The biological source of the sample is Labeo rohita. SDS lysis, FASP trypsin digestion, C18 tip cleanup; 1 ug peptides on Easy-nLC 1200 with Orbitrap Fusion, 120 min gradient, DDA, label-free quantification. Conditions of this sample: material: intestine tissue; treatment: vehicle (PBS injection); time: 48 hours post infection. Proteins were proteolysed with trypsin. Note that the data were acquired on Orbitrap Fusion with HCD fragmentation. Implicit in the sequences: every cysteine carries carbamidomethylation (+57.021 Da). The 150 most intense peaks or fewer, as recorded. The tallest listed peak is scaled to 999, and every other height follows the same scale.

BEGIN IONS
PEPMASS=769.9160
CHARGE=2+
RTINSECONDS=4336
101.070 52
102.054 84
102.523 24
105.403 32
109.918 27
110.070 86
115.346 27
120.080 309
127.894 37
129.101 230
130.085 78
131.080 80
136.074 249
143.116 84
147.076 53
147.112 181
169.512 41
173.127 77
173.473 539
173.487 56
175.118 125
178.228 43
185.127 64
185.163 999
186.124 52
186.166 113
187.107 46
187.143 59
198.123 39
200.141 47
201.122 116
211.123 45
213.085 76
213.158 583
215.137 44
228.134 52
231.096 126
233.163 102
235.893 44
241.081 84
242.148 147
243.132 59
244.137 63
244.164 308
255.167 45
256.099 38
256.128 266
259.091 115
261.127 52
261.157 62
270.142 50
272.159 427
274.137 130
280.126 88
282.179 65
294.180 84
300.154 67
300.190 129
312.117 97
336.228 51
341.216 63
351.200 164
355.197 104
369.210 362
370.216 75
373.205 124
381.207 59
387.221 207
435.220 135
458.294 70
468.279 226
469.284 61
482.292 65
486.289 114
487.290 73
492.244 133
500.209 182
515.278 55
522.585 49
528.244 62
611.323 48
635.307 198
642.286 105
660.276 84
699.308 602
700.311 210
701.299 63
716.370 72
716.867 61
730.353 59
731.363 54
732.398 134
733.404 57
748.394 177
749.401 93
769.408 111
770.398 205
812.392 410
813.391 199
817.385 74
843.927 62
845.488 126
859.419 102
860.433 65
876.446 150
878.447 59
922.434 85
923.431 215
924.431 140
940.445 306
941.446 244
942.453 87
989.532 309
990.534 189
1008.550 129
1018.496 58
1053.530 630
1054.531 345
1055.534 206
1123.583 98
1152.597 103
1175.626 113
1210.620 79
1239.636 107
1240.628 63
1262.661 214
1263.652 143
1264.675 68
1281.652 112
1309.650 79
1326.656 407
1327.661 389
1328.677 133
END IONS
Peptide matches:
  VISSVLQLGNM[+15.9949]SFK [99%]
Modifications: oxidation on M11
Backbone bonds with an ion: 12 of 13
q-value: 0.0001
Order taken from the database: V1-I2
Explained peaks: 147.112 y1, 294.180 y2, 381.207 y3, 528.244 y4, 642.286 y5, 699.308 y6, 812.392 y7, 940.445 y8, 1053.530 y9, 1152.597 y10, 1239.636 y11, 1326.656 y12, 213.158 b2, 300.190 b3, 387.221 b4, 486.289 b5, 129.101 y1-H2O, 130.085 y1-NH3, 635.307 y6-CH4SO, 748.394 y7-CH4SO, 876.446 y8-CH4SO, 922.434 y8-H2O, 923.431 y8-NH3, 989.532 y9-CH4SO, 1175.626 y11-CH4SO, 1262.661 y12-CH4SO, 1309.650 y12-NH3, 282.179 b3-H2O, 369.210 b4-H2O, 468.279 b5-H2O, 185.163 a2, 458.294 a5, 173.127 internal-IS-CO, 187.107 internal-SV, 201.122 internal-IS, 242.148 internal-LQ, 256.128 internal-SSV-H2O, 274.137 internal-SSV, 341.216 internal-VLQ, 101.070 Q immonium, 120.080 F immonium, 186.166 a2 isotope, 370.216 b4-H2O isotope, 469.284 b5-H2O isotope, 487.290 b5 isotope, 700.311 y6 isotope, 749.401 y7-CH4SO isotope, 813.391 y7 isotope, 924.431 y8-NH3 isotope, 941.446 y8 isotope, 942.453 y8 2nd isotope, 990.534 y9-CH4SO isotope, 1054.531 y9 isotope, 1055.534 y9 2nd isotope, 1327.661 y12 isotope
Apparently also in the isolation window: EEASDYLELETIK (2+, m/z 770.38): 259.091 b2, 845.488 y7, 1008.550 y8, 1123.583 y9, 1281.652 y11